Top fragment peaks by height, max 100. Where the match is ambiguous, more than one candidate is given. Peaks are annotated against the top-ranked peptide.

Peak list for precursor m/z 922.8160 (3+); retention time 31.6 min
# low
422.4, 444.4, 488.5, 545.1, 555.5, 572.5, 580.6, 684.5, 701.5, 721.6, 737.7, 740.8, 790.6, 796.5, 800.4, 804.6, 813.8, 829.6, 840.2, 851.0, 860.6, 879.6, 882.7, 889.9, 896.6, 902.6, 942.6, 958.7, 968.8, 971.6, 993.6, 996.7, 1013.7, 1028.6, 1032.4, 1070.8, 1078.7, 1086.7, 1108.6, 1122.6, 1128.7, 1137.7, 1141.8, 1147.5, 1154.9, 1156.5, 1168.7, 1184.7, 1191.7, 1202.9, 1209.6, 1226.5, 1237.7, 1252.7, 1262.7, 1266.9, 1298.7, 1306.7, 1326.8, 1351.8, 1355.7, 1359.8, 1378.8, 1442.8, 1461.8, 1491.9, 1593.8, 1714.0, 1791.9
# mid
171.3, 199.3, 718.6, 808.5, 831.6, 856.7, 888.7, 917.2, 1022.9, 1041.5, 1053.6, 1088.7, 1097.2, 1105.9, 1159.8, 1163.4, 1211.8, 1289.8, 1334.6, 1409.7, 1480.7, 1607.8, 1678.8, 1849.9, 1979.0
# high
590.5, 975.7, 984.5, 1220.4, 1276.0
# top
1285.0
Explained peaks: no assignments
Sequences that fit: no confident match

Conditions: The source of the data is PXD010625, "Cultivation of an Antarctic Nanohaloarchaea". Recorded for this sample: run type: fraction series; organism: Candidatus Nanohaloarchaeum antarcticus with Halorubrum lacusprofundi (enrichment co-culture); material: cells (whole cell protein extract); extract: SDS-PAGE gel slice, in-gel trypsin digest; fraction: gel slice below 52 kDa. The proteins were cleaved with trypsin. Instrument | Orbitrap Fusion Lumos. Expect fragment mass errors of up to 0.5 m/z.